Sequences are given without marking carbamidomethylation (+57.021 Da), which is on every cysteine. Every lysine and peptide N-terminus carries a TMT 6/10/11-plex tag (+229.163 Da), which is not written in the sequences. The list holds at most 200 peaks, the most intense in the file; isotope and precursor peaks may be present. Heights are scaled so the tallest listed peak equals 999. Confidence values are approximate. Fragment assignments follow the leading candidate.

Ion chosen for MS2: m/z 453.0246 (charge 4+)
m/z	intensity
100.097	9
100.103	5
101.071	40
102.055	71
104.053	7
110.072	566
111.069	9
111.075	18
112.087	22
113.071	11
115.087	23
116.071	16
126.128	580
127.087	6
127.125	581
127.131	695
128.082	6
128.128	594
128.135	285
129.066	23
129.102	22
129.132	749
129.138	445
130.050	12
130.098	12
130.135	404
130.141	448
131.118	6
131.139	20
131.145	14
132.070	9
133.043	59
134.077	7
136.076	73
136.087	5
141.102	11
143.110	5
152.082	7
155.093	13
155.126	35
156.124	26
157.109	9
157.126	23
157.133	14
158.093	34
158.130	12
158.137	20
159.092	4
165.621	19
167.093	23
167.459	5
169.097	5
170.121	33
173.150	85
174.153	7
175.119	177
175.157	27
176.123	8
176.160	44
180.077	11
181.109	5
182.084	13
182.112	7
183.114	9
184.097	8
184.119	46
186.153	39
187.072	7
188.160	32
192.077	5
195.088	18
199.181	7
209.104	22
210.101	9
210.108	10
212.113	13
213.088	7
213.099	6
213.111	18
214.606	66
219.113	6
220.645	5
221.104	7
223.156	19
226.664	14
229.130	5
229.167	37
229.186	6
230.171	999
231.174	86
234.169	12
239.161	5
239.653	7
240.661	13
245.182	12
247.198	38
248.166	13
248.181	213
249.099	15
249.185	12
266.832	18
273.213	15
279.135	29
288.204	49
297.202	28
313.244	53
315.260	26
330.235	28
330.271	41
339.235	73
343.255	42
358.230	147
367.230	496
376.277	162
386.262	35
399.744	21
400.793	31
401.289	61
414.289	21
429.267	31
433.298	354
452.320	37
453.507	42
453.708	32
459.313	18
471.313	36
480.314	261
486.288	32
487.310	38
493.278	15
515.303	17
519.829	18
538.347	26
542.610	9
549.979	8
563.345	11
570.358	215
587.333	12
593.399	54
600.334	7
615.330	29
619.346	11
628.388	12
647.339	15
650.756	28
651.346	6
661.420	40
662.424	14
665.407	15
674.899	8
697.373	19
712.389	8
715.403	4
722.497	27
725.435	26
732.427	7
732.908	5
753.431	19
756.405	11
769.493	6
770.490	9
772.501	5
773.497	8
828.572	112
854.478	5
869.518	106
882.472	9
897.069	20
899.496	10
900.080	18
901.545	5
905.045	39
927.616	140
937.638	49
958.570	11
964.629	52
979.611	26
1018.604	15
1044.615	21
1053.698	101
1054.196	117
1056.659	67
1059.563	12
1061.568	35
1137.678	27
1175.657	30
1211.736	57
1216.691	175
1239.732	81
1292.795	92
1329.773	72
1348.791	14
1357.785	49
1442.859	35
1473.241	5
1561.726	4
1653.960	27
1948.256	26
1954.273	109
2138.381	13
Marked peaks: 230.171 (intact tag) | 129.132 (reporter ion) | 127.131 (reporter ion) | 128.128 (reporter ion) | 127.125 (reporter ion) | 126.128 (reporter ion) | 110.072 (immonium H) | 367.230 (b1) | 130.141 (reporter ion) | 129.138 (reporter ion) | 130.135 (reporter ion) | 433.298 (y2) | 128.135 (reporter ion) | 480.314 (b2) | 570.358 (y3) | 1216.691 (y6) | 376.277 (y1) | 927.616 (y4) | 231.174 (intact tag isotope) | 1239.732 (b6) | 339.235 (a1) | 1329.773 (y7) | 102.055 (immonium E) | 1056.659 (y5) | 133.043 (immonium C(cam)) | 1211.736 (a6) | 593.399 (b3) | 184.119 (b1^2) | 905.045 (parent^2) | 1442.859 (y8) | 297.202 (b3^2) | 725.435 (a4) | 131.139 (reporter ion) | 753.431 (b4) | 519.829 (y5-H2O^2) | 111.075 (immonium H isotope) | 647.339 (internal CEK) | 131.145 (reporter ion) | 240.661 (b2^2) | 882.472 (b5) | 600.334 (y6-NH3^2) | 854.478 (a5)
Potential peptides:
#1 HILCEKHGK | 0.99
Chemical formula: C72[13C]12H140N19[15N]3O19S; Monoisotopic mass: 1808.0699 Da; Precursor error: -0.4 ppm; Backbone bonds with an ion: 8 of 8; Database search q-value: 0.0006; From protein: Peptidyl-prolyl cis-trans isomerase NIMA-interacting 4 (PIN4, Q9Y237); Observed mass: 1808.069 Da; Stretches of unproven order: none

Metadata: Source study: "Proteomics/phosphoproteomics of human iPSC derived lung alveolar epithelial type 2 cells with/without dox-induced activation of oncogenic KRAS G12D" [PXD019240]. organism=Homo sapiens. The sample: strain: iPSC line with NKX2-1 GFP and SFTPC tdTomato reporters; material: iPSC-derived alveolar epithelial type 2 cells; genotype: doxycycline-inducible KRAS G12D in AAVS1; extract: whole proteome; tmt mix: doxycycline vs vehicle. Protein cleavage by trypsin. MS instrument: Q Exactive HF-X. The peak lists were processed by MaxQuant, which moves fragments of known charge to their 1+ m/z.